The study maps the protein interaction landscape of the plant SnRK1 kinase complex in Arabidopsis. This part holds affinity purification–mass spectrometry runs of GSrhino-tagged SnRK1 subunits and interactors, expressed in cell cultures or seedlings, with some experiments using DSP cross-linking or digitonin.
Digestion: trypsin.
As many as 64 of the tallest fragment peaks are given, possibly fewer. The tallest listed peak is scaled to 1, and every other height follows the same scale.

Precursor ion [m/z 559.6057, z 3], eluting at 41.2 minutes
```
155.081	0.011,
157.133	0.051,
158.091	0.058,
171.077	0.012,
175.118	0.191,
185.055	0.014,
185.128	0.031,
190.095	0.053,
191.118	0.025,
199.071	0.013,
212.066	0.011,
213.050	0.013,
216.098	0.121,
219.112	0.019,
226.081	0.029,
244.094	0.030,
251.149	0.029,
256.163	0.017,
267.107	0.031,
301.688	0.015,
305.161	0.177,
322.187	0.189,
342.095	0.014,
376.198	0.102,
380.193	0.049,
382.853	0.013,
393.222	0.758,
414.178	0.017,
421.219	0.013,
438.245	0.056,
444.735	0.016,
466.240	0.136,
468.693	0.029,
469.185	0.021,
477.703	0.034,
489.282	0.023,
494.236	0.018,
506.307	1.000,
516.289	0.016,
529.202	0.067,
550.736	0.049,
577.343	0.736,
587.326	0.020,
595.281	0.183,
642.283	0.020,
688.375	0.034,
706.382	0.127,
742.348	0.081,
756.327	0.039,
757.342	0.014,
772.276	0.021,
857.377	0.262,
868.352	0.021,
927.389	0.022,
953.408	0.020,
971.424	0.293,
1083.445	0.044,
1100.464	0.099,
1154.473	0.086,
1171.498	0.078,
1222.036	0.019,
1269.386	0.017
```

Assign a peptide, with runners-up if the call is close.
TNLHEFDNEALAFR
Reliability: very strong, 99%

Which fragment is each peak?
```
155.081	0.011 n/a,
157.133	0.051 internal AL-CO,
158.091	0.058 y1-NH3,
171.077	0.012 n/a,
175.118	0.191 y1,
185.055	0.014 n/a,
185.128	0.031 internal AL,
190.095	0.053 n/a,
191.118	0.025 internal AF-CO,
199.071	0.013 b2-NH3,
212.066	0.011 n/a,
213.050	0.013 n/a,
216.098	0.121 b2,
219.112	0.019 internal AF,
226.081	0.029 internal NE-H2O,
244.094	0.030 internal NE,
251.149	0.029 internal LH,
256.163	0.017 internal ALA,
267.107	0.031 internal HE,
301.688	0.015 n/a,
305.161	0.177 y2-NH3,
322.187	0.189 y2,
342.095	0.014 n/a,
376.198	0.102 y3-NH3,
380.193	0.049 internal LHE,
382.853	0.013 n/a,
393.222	0.758 y3,
414.178	0.017 internal HEF,
421.219	0.013 n/a,
438.245	0.056 a4,
444.735	0.016 n/a,
466.240	0.136 b4,
468.693	0.029 n/a,
469.185	0.021 n/a,
477.703	0.034 b8-NH3^2,
489.282	0.023 y4-NH3,
494.236	0.018 internal NLHE,
506.307	1.000 y4,
516.289	0.016 n/a,
529.202	0.067 internal HEFD,
550.736	0.049 b9^2,
577.343	0.736 y5,
587.326	0.020 n/a,
595.281	0.183 b5,
642.283	0.020 n/a,
688.375	0.034 y6-H2O,
706.382	0.127 y6,
742.348	0.081 b6,
756.327	0.039 n/a,
757.342	0.014 n/a,
772.276	0.021 n/a,
857.377	0.262 b7,
868.352	0.021 n/a,
927.389	0.022 n/a,
953.408	0.020 b8-H2O,
971.424	0.293 b8,
1083.445	0.044 b9-NH3,
1100.464	0.099 b9,
1154.473	0.086 b10-NH3,
1171.498	0.078 b10,
1222.036	0.019 n/a,
1269.386	0.017 n/a
```

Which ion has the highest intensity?
m/z: 506.307 | Ion: y4 | Description: the last 4 residues (LAFR), charge 1+

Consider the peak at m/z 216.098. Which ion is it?
Peak at m/z 216.098, assigned b2: the first 2 residues (TN), charge 1+.